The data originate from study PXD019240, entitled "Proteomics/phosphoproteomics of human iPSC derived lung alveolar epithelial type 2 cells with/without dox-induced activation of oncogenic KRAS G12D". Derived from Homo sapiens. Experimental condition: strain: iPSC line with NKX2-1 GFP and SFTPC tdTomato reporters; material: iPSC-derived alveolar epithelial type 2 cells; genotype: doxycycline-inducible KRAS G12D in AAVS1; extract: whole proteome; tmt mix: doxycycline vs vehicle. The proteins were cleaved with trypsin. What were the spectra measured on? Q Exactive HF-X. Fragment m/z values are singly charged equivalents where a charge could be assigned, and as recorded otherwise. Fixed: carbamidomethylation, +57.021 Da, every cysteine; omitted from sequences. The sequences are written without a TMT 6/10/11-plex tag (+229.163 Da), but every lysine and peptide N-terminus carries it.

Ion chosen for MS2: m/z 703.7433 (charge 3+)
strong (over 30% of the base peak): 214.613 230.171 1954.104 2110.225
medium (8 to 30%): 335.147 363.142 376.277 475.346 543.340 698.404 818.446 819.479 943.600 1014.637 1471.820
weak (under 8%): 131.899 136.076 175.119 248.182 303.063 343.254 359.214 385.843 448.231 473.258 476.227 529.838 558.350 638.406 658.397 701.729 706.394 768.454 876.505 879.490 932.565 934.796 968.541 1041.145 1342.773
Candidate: ENLKAAQEEYVK
How sure: almost certain
Modifications: only the fixed ones
Monoisotopic mass: 2108.2086 Da
Mass error: -0.3 ppm
Backbone bonds with an ion: 9 of 11
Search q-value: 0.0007
Protein: Fructose-bisphosphate aldolase A (ALDOA, P04075)
Protein positions: 319-330
Organism: Homo sapiens
Peak annotations: 230.171 -> whole tag, 1471.820 -> b9, 376.277 -> y1, 1014.637 -> b5, 943.600 -> b4, 475.346 -> y2, 543.340 -> b6++, 1342.773 -> b8, 473.258 -> b2, 638.406 -> y3, 558.350 -> a3, 136.076 -> imm. Y, 359.214 -> b1